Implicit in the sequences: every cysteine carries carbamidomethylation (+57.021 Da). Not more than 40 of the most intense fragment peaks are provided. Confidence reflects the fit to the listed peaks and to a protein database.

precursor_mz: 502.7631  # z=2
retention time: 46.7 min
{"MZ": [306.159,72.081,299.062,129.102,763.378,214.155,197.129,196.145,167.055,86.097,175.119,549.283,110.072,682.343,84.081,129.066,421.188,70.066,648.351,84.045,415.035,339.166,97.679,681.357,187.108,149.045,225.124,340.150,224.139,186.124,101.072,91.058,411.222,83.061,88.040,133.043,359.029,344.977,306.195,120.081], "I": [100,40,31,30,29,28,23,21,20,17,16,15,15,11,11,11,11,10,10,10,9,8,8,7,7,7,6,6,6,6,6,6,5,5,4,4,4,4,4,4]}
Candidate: QIDVKDMR - near certain
Modified residues: none; Calculated monoisotopic mass: 1003.5121 Da; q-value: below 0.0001; Protein: Uncharacterized protein (LtaPh_2101100, A0A640KF63); Species: Leishmania tarentolae; Measured neutral mass: 1003.512 Da; Order not fixed by the main ion series: Q1-I2
Peaks accounted for:
  72.081 imm(V)
  84.045 imm(Q-NH3)
  84.081 imm(K-NH3)
  86.097 imm(L/I)
  88.040 imm(D)
  101.072 a1
  175.119 y1
  214.155 a2
  224.139 b2-H2O
  225.124 b2-NH3
  306.159 y2
  339.166 b3-H2O
  340.150 b3-NH3
  421.188 y3
  549.283 y4
  648.351 y5
  681.357 b6-H2O
  682.343 b6-NH3
  763.378 y6

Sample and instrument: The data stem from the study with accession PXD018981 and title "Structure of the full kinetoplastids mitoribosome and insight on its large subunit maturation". Species in the dataset: Leishmania tarentolae and Trypanosoma cruzi cruzi. Protease: trypsin. Instrument used: Q Exactive. Fragmentation used: HCD.